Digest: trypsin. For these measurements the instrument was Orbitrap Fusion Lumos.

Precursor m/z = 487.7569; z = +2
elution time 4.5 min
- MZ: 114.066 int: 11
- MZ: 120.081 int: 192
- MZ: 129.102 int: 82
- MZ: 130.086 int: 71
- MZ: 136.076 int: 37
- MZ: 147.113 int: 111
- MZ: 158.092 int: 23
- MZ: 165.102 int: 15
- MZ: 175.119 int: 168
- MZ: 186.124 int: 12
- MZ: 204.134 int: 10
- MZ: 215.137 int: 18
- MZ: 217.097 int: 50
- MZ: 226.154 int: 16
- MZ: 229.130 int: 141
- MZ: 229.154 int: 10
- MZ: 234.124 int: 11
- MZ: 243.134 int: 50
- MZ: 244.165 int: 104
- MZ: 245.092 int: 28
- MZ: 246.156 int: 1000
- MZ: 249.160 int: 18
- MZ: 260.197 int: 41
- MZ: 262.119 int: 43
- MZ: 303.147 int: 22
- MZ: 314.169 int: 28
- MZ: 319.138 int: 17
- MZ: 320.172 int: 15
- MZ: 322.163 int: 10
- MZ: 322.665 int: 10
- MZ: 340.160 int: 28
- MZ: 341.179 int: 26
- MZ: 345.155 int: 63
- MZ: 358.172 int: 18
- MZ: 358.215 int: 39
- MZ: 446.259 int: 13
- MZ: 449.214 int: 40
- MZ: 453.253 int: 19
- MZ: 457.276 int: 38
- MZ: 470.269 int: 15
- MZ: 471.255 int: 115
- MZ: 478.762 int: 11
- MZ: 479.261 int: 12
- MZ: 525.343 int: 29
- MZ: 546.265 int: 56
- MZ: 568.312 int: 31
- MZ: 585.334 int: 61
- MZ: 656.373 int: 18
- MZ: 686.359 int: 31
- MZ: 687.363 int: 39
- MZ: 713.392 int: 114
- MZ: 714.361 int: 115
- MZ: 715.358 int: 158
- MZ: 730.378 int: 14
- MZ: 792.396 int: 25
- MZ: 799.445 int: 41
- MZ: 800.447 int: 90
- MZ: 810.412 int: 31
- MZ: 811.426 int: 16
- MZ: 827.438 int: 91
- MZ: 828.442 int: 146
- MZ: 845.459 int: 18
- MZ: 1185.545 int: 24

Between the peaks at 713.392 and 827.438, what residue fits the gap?
Difference 114.046, in line with asparagine (N) (residue mass 114.043).

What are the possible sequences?
FNGAQVNPK (0.99)

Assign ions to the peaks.
120.081: immonium F; 129.102: y1-H2O; 130.086: y1-NH3; 147.113: y1; 226.154: y2-H2O; 234.124: a2; 244.165: y2; 245.092: b2-NH3; 262.119: b2; 319.138: b3; 320.172: y6-NH3^2; 341.179: y3-NH3; 457.276: y4; 568.312: y5-NH3; 585.334: y5; 656.373: y6; 713.392: y7; 810.412: y8-NH3; 827.438: y8

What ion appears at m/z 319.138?
Identity of m/z 319.138: b3 - the first 3 residues (FNG), charge 1+.